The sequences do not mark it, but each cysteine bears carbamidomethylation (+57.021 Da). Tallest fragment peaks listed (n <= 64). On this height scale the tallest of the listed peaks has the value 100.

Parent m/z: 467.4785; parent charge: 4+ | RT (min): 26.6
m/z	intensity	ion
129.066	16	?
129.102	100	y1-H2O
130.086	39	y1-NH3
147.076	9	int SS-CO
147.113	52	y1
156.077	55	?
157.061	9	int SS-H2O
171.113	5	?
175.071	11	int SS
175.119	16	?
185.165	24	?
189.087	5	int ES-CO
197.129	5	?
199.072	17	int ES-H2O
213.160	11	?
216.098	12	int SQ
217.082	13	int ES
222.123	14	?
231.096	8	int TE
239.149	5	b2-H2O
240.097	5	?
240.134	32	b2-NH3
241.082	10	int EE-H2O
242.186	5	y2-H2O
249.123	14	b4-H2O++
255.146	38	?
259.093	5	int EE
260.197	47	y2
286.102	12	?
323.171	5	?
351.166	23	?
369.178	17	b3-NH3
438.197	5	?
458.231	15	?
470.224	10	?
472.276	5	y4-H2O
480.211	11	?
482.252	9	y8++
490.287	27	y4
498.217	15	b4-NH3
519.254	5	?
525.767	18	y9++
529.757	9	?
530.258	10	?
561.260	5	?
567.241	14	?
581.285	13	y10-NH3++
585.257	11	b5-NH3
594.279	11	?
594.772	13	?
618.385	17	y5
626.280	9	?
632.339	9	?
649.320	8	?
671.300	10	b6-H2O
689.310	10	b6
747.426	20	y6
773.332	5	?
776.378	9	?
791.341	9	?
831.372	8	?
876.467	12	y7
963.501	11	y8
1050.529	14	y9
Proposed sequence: QKEESSQSSEEKTELK - 0.99
Molecular formula: C75H127N21O34
Precursor mass error: -0.3 ppm
Intensity explained: 61%
Species: Mus musculus
Order not fixed by the main ion series: Q1-S6, T13-E14

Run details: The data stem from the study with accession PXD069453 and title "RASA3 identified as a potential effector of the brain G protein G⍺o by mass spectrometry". Taxonomy: Mus musculus. Recorded for this sample: material: whole brain lysate immunoprecipitate; treatment: control IgG IP; extract: gel plug in-gel tryptic digest. The digesting enzyme was trypsin. The mass spectrometer used was Q Exactive Plus, with HCD as the fragmentation method.